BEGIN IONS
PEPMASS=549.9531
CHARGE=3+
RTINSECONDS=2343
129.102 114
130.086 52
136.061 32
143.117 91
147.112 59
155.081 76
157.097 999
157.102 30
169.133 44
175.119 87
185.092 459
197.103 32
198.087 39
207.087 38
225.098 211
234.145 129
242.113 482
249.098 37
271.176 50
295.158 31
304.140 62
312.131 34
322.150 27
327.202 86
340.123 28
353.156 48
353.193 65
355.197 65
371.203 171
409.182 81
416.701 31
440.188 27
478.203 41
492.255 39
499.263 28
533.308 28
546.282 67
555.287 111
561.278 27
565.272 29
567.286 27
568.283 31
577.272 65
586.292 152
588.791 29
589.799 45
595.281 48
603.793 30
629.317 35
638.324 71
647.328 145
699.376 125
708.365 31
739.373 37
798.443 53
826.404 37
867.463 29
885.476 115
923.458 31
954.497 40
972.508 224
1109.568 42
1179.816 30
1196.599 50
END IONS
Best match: [Delta:H(2)C(2)]-SAGLPSHSSVISQHSK
Confidence: good
Source protein: Alpha-ketoglutarate dehydrogenase component 4 (KGD4, P82909)
Organism: Homo sapiens
Measured neutral mass: 1646.837 Da
Order not shown by the fragments: S1-A2
Fragment annotation: 157.097 = a2, 242.113 = b3, 185.092 = b2, 972.508 = y9, 225.098 = internal-SH, 371.203 = y3, 586.292 = y5, 647.328 = y12++, 234.145 = y2, 699.376 = y6, 885.476 = y8, 129.102 = y1-H2O, 555.287 = y10++, 327.202 = a4, 409.182 = internal-PSHS, 638.324 = y12-H2O++, 546.282 = y10-H2O++, 353.193 = y3-H2O, 355.197 = b4, 304.140 = internal-PSH-H2O, 147.112 = y1, 798.443 = y7, 130.086 = y1-NH3, 1196.599 = y11, 353.156 = internal-SQH, 595.281 = internal-PSHSSV, 589.799 = y11-H2O++, 1109.568 = y10, 954.497 = y9-H2O, 207.087 = internal-SH-H2O, 312.131 = internal-SHS, 197.103 = internal-SH-CO, 568.283 = y5-H2O, 416.701 = b9-H2O++, 867.463 = y8-H2O, 499.263 = y4, 322.150 = internal-PSH, 440.188 = internal-SQHS

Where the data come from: The sample was sourced from Homo sapiens. Sample details: strain: OCI-AML5; material: cells. Peptides were produced with trypsin as the protease. MS2 spectra: HCD, acquired on Q Exactive HF.